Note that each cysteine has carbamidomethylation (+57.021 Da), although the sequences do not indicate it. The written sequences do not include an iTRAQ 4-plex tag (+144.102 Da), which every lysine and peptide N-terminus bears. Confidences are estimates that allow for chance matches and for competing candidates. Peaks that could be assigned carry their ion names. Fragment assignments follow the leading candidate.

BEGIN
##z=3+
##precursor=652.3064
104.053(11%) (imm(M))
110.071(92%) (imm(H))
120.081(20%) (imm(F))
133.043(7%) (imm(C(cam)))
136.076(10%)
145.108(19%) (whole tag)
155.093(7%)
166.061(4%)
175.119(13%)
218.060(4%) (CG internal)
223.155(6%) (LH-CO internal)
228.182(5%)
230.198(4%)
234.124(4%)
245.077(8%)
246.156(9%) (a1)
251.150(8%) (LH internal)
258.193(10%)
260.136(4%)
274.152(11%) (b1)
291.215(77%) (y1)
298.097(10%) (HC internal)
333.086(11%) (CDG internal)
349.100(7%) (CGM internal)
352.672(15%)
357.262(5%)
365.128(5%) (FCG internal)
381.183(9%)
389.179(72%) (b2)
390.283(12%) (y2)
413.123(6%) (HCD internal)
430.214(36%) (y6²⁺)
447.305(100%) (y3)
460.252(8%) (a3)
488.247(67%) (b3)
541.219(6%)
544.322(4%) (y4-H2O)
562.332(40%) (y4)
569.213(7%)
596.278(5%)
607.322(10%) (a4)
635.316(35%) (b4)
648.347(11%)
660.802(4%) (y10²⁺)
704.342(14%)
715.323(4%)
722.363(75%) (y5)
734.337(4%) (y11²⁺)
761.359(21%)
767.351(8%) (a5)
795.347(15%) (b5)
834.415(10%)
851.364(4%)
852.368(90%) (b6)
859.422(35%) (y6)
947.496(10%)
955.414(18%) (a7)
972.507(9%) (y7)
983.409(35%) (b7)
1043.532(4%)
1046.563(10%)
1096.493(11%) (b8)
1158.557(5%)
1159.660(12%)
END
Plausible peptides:
1. EDVFCGMLHCDGVK [near certain]
Modified residues: only the fixed ones
Elemental formula: C77[13C]6H131N21[15N]2O25S3
Monoisotopic mass: 1953.8991 Da
Mass error: -0.9 ppm
Explained intensity: 82%
Cleavages seen: 13 of 13
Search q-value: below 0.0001
Measured neutral mass: 1953.897 Da

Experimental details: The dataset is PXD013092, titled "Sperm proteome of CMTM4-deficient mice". Species: Mus musculus. The digestion used trypsin. Data acquired on Q Exactive.